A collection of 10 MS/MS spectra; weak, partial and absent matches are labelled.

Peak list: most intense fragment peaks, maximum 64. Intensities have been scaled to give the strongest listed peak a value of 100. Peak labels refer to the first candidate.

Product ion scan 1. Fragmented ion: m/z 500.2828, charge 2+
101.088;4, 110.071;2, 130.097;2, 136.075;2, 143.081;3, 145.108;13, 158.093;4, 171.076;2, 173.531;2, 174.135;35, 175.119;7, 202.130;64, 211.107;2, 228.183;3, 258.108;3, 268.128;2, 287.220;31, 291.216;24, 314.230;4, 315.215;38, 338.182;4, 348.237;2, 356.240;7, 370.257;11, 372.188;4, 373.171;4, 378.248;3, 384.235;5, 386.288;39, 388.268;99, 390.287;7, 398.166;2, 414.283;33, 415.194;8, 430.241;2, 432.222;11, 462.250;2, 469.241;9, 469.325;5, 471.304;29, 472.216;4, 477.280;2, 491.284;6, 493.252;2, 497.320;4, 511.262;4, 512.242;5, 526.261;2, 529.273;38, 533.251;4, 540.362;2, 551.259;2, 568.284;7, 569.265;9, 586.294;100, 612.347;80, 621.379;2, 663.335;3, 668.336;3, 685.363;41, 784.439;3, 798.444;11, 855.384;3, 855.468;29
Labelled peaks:
mz,ion
175.119,y1 +R
432.222,y4 +P[+15.9949]GS
529.273,y5 +P
586.294,y6 +G
685.363,y7 +V
798.444,y8 +L
202.130,b1 +[+144.1021]-G
315.215,b2 +L
414.283,b3 +V
471.304,b4 +G
158.093,y1-NH3
415.194,y4-NH3
511.262,y5-H2O
512.242,y5-NH3
568.284,y6-H2O
569.265,y6-NH3
668.336,y7-NH3
174.135,a1
287.220,a2
386.288,a3
491.284,precursor-H2O++
143.081,internal P[+15.9949]G-CO
171.076,internal P[+15.9949]G
211.107,internal PP[+15.9949]
258.108,internal P[+15.9949]GS
268.128,internal GPP[+15.9949]
145.108,tag ion
Interpretation: [+144.1021]-GLVGPP[+15.9949]GSR
ID confidence: uncertain, 40%
Could also be: another sequence or form (uncertain, 60%)

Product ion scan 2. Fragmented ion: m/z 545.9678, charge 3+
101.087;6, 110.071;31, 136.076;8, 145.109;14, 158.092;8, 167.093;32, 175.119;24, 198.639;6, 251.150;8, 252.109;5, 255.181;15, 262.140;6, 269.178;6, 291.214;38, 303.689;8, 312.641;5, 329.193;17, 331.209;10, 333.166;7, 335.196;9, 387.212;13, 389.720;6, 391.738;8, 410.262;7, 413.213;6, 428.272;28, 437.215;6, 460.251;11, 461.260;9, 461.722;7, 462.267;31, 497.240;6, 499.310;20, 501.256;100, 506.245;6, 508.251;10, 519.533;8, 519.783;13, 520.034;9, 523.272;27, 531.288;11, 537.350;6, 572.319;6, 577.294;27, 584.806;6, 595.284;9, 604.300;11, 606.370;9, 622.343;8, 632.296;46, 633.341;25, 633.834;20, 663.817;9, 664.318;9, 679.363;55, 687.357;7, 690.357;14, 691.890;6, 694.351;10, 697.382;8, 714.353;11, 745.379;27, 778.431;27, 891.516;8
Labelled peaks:
mz,ion
175.119,y1 +R
329.193,y3 +GP
523.272,y4 +H[+57.0215]
262.140,y4++
622.343,y5 +V
679.363,y6 +G
778.431,y7 +V
389.720,y7++
891.516,y8 +L
387.212,b3 +[+144.1021]-AGN
501.256,b4 +N
632.296,b5 +M
745.379,b6 +L
158.092,y1-NH3
506.245,y4-NH3
604.300,a5
252.109,internal H[+57.0215]G
110.071,Imm-H
145.109,tag ion
Interpretation: [+144.1021]-AGNNMLLVGVH[+57.0215]GPR
ID confidence: favoured, 75%
Could also be: another sequence or form (outside chance, 25%)

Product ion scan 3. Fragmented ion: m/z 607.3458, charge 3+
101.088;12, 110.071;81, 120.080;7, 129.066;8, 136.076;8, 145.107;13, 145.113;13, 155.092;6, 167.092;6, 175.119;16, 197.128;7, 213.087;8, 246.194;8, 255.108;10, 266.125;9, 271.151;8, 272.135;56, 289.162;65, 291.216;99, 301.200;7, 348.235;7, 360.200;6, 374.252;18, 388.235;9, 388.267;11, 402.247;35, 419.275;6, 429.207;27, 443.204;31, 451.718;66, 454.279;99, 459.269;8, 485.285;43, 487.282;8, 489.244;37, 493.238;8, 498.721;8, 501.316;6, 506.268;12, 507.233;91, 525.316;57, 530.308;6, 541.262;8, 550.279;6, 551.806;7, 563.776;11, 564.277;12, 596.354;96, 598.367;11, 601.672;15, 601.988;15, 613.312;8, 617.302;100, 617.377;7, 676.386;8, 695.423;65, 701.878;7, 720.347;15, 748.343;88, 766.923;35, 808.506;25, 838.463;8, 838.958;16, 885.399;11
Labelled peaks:
mz,ion
291.216,y1 +K[+144.1021]
348.235,y2 +G
596.354,y4 +FT
695.423,y5 +V
601.672,precursor-NH3+++
120.080,Imm-F
Interpretation: [+144.1021]-AFK[+144.1021]SSATGSVFTGK[+144.1021]
ID confidence: outside chance, 10%
Could also be: [+144.1021]-AENELK[+144.1021]E[+57.0215]LEQK[+144.1021] (outside chance, 10%); [+144.1021]-AENELK[+144.1021]ELE[+57.0215]QK[+144.1021] (outside chance, 5%); another sequence or form (favoured, 75%)

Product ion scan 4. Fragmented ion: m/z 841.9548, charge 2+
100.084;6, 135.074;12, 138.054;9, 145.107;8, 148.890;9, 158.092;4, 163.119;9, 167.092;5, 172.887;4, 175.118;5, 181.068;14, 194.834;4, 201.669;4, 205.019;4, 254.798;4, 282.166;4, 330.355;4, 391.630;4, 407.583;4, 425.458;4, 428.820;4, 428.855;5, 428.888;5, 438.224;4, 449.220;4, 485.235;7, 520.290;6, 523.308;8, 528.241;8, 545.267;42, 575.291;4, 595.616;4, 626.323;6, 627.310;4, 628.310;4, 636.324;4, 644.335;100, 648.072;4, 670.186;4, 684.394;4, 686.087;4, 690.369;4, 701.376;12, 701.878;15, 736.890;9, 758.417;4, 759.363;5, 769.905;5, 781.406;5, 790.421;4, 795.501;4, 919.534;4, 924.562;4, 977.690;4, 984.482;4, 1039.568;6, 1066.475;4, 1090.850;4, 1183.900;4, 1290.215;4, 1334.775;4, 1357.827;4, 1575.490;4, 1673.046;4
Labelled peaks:
mz,ion
175.118,y1 +R
545.267,y4 +PSE[+57.0215]
644.335,y5 +V
759.363,y6 +D
701.376,y10++
282.166,b1 +[+144.1021]-H
523.308,b3 +IQ
795.501,b4 +K[+144.1021]
924.562,b5 +E
1039.568,b6 +D
520.290,b6++
158.092,y1-NH3
528.241,y4-NH3
626.323,y5-H2O
627.310,y5-NH3
636.324,y9-NH3++
701.878,y10++ isotope
Interpretation: [+144.1021]-HIQK[+144.1021]EDVPSE[+57.0215]R
ID confidence: favoured, 65%
Could also be: another sequence or form (outside chance, 35%)

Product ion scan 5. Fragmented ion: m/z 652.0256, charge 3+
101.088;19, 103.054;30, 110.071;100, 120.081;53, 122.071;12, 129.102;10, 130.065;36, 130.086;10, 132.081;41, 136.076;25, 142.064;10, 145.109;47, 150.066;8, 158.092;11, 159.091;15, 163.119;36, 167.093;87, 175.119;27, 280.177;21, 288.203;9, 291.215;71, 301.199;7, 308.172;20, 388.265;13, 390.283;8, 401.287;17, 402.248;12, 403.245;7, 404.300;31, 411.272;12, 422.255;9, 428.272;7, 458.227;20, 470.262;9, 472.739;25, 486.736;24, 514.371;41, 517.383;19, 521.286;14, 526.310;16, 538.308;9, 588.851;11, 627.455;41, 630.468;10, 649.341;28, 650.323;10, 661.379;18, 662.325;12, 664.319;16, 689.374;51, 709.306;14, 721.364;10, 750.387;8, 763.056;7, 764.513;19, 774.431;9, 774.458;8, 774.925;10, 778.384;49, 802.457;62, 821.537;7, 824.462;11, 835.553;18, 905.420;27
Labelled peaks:
mz,ion
175.119,y1 +R
288.203,y2 +L
401.287,y3 +I
514.371,y4 +L
627.455,y5 +L
764.513,y6 +H
835.553,y7 +A
588.851,y9++ +H[+57.0215]F
774.431,y13++
308.172,b1 +[+144.1021]-Y
521.286,b4 +VGG
649.341,b5 +Q
778.384,b6 +E
486.736,b7++ +H[+57.0215]
664.319,b10++ +FAH
158.092,y1-NH3
280.177,a1
750.387,a6
110.071,Imm-H
120.081,Imm-F
136.076,Imm-Y
145.109,tag ion
Interpretation: [+144.1021]-YVGGQEH[+57.0215]FAHLLILR
ID confidence: favoured, 70%
Could also be: another sequence or form (outside chance, 30%)

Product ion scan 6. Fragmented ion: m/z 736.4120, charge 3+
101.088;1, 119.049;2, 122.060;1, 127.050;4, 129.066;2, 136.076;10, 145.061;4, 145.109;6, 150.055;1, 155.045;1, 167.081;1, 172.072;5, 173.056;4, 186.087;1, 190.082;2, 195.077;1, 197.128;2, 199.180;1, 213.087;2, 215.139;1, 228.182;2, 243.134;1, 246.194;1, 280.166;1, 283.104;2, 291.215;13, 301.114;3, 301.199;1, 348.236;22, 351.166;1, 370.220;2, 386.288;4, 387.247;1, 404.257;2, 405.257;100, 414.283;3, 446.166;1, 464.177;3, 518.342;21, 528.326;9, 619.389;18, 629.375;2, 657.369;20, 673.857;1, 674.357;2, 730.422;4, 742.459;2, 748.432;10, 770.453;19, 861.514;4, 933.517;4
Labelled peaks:
mz,ion
291.215,y1 +K[+144.1021]
348.236,y2 +G
405.257,y3 +G
518.342,y4 +I
619.389,y5 +T
748.432,y6 +E
861.514,y7 +L
301.199,b2 +[+144.1021]-VG
414.283,b3 +L
528.326,b4 +N
657.369,b5 +E
770.453,b6 +L
933.517,b7 +Y
387.247,y3-H2O
730.422,y6-H2O
386.288,a3
629.375,a5
742.459,a6
145.061,internal N[+0.9840]G-CO
173.056,internal N[+0.9840]G
186.087,internal GQ
197.128,internal TI-H2O
215.139,internal TI
243.134,internal EL
301.114,internal N[+0.9840]GQ
464.177,internal YN[+0.9840]GQ
136.076,Imm-Y
145.109,tag ion
Interpretation: [+144.1021]-VGLNELYN[+0.9840]GQILETIGGK[+144.1021]
ID confidence: favoured, 80%
Could also be: another sequence or form (outside chance, 20%)

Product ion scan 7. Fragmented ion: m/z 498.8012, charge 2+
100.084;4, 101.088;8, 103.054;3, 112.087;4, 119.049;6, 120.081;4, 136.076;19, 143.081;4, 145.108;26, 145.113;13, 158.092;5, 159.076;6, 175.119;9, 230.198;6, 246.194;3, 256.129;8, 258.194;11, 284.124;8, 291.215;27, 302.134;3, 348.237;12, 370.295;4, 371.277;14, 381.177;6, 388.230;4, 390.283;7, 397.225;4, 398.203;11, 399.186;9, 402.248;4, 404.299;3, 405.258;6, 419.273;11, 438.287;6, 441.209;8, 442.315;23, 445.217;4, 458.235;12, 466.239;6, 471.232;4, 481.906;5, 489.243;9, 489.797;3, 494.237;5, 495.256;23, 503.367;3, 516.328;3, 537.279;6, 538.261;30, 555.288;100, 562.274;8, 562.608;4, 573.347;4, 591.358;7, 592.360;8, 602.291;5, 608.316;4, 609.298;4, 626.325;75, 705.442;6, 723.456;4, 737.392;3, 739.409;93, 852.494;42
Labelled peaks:
mz,ion
175.119,y1 +R
458.235,y3 +PE[+57.0215]
555.288,y4 +P
626.325,y5 +A
739.409,y6 +I
258.194,b1 +[+144.1021]-I
371.277,b2 +I
442.315,b3 +A
158.092,y1-NH3
441.209,y3-NH3
537.279,y4-H2O
538.261,y4-NH3
608.316,y5-H2O
609.298,y5-NH3
230.198,a1
489.797,precursor-H2O++
256.129,internal PE[+57.0215]-CO
284.124,internal PE[+57.0215]
381.177,internal PPE[+57.0215]
112.087,Imm-R-NH3
145.108,tag ion
Interpretation: [+144.1021]-IIAPPE[+57.0215]R
ID confidence: favoured, 70%
Could also be: another sequence or form (outside chance, 30%)

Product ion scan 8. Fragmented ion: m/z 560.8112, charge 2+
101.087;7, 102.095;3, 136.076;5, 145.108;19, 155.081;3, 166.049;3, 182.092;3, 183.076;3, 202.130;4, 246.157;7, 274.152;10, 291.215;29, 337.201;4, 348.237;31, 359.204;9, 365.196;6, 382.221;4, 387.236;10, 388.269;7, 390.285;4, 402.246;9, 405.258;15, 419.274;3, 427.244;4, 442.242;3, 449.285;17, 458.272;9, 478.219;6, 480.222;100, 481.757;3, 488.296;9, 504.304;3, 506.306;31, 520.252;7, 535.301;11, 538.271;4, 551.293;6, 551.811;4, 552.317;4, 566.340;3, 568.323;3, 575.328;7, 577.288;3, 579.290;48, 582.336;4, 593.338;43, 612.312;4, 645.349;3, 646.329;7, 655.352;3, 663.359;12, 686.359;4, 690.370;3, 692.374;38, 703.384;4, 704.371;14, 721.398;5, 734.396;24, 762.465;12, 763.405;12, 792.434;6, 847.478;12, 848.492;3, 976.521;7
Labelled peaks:
mz,ion
291.215,y1 +K[+144.1021]
535.301,y3 +D[-18.0106]F
663.359,y4 +Q
734.396,y5 +A
847.478,y6 +I
274.152,b1 +[+144.1021]-E
387.236,b2 +I
458.272,b3 +A
645.349,y4-H2O
646.329,y4-NH3
568.323,b4-H2O
246.157,a1
551.811,precursor-H2O++
145.108,tag ion
552.317,precursor-H2O++ isotope
Interpretation: [+144.1021]-EIAQD[-18.0106]FK[+144.1021]
ID confidence: probable, 85%
Could also be: another sequence or form (outside chance, 15%)
Calculated mass: 1119.6168 Da | Share of listed intensity explained: 23% | Bonds covered: 5 of 6

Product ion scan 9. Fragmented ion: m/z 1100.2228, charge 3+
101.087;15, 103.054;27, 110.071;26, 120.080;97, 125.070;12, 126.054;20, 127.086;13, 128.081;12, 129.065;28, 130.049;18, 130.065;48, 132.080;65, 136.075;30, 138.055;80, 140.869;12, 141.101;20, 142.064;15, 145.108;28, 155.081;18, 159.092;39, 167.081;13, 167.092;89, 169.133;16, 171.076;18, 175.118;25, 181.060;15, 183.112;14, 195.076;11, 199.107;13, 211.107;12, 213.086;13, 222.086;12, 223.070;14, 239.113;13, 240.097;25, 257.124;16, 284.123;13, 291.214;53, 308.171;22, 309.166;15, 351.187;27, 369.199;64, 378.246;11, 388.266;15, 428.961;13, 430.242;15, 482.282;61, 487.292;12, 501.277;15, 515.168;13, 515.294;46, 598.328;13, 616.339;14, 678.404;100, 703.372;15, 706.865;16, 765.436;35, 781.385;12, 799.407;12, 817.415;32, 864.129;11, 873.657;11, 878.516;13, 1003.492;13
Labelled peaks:
mz,ion
175.118,y1 +R
369.199,y2 +H[+57.0215]
482.282,y3 +I
678.404,y5 +PV
765.436,y6 +S
878.516,y7 +L
706.865,y12++
515.294,b3 +[+144.1021]-LQE
616.339,b4 +T
703.372,b5 +S
817.415,b6 +N
1003.492,b7 +W
351.187,y2-H2O
598.328,b4-H2O
799.407,b6-H2O
110.071,Imm-H
120.080,Imm-F
159.092,Imm-W
145.108,tag ion
Interpretation: [+144.1021]-LQETSNWLLSQQQADGSFQDLSPVIH[+57.0215]R
ID confidence: uncertain, 40%
Could also be: another sequence or form (uncertain, 60%)

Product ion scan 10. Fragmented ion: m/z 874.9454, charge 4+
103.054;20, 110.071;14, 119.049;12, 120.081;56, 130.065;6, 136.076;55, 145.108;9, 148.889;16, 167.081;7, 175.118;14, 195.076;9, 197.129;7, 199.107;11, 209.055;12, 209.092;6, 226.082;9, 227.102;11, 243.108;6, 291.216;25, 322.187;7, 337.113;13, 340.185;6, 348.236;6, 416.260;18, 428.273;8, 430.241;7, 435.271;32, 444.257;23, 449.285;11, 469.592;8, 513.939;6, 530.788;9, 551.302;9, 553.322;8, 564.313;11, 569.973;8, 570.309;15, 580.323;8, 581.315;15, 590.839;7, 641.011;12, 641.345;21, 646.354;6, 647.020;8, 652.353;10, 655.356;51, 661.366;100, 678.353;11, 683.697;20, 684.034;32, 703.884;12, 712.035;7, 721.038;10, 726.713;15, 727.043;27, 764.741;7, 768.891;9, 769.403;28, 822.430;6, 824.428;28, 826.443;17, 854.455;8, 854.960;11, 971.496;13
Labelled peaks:
mz,ion
175.118,y1 +R
322.187,y2 +F
435.271,y3 +L
564.313,y4 +E
661.366,y5 +P
824.428,y6 +Y
971.496,y7 +F
444.257,b3 +[+144.1021]-EGI
581.315,b4 +H
652.353,b5 +A
590.839,b8++ +QQK[+144.1021]
655.356,b9++ +E
703.884,b10++ +P
469.592,b10+++
769.403,b11++ +M
854.455,b13++ +IG
569.973,b13+++
641.345,b15+++ +VN[+0.9840]
727.043,b17+++ +QE
764.741,b18+++ +L
646.354,b9-H2O++
416.260,a3
553.322,a4
199.107,internal EP-CO
209.092,internal EP-H2O
227.102,internal EP
340.185,internal PEL
110.071,Imm-H
120.081,Imm-F
136.076,Imm-Y
145.108,tag ion
570.309,b13+++ isotope
854.960,b13++ isotope
Interpretation: [+144.1021]-EGIHAQQK[+144.1021]EPMIGVN[+0.9840]QELAYFYPELFR
ID confidence: uncertain, 55%
Could also be: [+144.1021]-EGIHAQQK[+144.1021]EPMIGVNQELAYFYPELFR as its M+1 isotope (outside chance, 20%); [+144.1021]-EGIHAQQK[+144.1021]EPMIGVNQ[+0.9840]ELAYFYPELFR (outside chance, 15%)
Organism: Bos taurus

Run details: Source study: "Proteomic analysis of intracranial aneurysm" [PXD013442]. The sample under study is from Homo sapiens. The sample was digested using trypsin. Tandem mass spectra were obtained on LTQ Orbitrap by means of HCD fragmentation.